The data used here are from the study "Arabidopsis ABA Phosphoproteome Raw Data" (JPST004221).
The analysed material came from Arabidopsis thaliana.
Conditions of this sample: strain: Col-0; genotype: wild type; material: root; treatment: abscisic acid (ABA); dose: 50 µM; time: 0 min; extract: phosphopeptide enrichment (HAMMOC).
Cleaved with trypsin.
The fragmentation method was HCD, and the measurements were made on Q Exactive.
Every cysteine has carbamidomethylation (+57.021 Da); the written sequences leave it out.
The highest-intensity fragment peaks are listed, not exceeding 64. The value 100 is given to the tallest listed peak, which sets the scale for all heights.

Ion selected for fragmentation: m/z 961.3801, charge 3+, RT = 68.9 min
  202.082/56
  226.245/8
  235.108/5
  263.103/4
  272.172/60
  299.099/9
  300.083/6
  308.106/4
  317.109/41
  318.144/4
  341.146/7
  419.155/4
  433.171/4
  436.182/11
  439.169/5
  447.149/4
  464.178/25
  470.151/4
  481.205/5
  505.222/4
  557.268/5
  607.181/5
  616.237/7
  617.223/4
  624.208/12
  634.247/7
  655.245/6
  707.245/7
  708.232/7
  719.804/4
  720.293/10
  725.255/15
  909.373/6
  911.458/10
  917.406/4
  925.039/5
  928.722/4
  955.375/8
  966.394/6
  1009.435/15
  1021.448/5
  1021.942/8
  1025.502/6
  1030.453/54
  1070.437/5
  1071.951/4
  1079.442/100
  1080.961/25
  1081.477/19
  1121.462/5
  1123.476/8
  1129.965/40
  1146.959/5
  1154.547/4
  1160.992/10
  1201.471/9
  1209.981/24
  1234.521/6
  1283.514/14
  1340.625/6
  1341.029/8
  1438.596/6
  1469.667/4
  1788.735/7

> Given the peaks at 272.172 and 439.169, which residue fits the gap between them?
With a residue mass of 166.998, serine (S) with phosphorylation matches the gap of 166.997.

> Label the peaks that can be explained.
272.17 → y2 +PR
439.17 → y3 +S[+79.9663]
655.25 → y5 +SE
1009.44 → y8 +PKE
505.22 → y8(2+)
1123.48 → y9 +N
1438.60 → y11 +WE
719.80 → y11(2+)
909.37 → y14(2+) +SYE
966.39 → y15(2+) +N
1079.44 → y17(2+) +PE
1129.97 → y18(2+) +T
1209.98 → y19(2+) +C
1283.51 → y20(2+) +F
1341.03 → y21(2+) +D
202.08 → b2 +NS
317.11 → b3 +D
464.18 → b4 +F
624.21 → b5 +C
725.26 → b6 +T
557.27 → y5-H3PO4
911.46 → y8-H3PO4
1025.50 → y9-H3PO4
1154.55 → y10-H3PO4
1340.63 → y11-H3PO4
1469.67 → y12-H3PO4
917.41 → y15-H3PO4(2+)
1030.45 → y17-H3PO4(2+)
1070.44 → y17-H2O(2+)
1121.46 → y18-NH3(2+)
1160.99 → y19-H3PO4(2+)
1201.47 → y19-NH3(2+)
299.10 → b3-H2O
300.08 → b3-NH3
447.15 → b4-NH3
607.18 → b5-NH3
707.25 → b6-H2O
708.23 → b6-NH3
436.18 → a4
928.72 → parent-H3PO4(3+)
955.38 → parent-H2O(3+)
235.11 → internal-DF-CO
263.10 → internal-DF
308.11 → internal-FC
341.15 → internal-PEN

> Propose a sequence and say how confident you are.
NSDFCTPENSYEWENPKESES[+79.9663]PR (0.99)